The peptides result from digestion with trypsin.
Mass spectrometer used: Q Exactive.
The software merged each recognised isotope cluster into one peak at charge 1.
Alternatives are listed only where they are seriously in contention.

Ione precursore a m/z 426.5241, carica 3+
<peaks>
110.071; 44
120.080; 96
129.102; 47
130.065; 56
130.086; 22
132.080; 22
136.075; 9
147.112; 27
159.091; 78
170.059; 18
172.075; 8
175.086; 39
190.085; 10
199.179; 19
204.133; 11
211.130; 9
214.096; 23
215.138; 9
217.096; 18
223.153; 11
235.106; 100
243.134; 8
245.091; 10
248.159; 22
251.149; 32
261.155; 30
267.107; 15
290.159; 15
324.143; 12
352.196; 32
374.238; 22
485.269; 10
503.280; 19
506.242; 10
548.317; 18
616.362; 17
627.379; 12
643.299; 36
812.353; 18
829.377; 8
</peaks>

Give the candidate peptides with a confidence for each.
DFWWHEETK
Estimated confidence: very high, 99%
Runners-up: none close

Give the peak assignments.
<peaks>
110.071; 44 [imm. H]
120.080; 96 [imm. F]
129.102; 47 [y1-H2O]
130.065; 56 [n/a]
130.086; 22 [y1-NH3]
132.080; 22 [n/a]
136.075; 9 [n/a]
147.112; 27 [y1]
159.091; 78 [imm. W]
170.059; 18 [n/a]
172.075; 8 [n/a]
175.086; 39 [n/a]
190.085; 10 [n/a]
199.179; 19 [n/a]
204.133; 11 [n/a]
211.130; 9 [n/a]
214.096; 23 [n/a]
215.138; 9 [n/a]
217.096; 18 [n/a]
223.153; 11 [n/a]
235.106; 100 [a2]
243.134; 8 [n/a]
245.091; 10 [b2-H2O]
248.159; 22 [y2]
251.149; 32 [n/a]
261.155; 30 [n/a]
267.107; 15 [HE internal]
290.159; 15 [n/a]
324.143; 12 [WH internal]
352.196; 32 [n/a]
374.238; 22 [n/a]
485.269; 10 [n/a]
503.280; 19 [n/a]
506.242; 10 [y4]
548.317; 18 [n/a]
616.362; 17 [n/a]
627.379; 12 [n/a]
643.299; 36 [y5]
812.353; 18 [y6-NH3]
829.377; 8 [y6]
</peaks>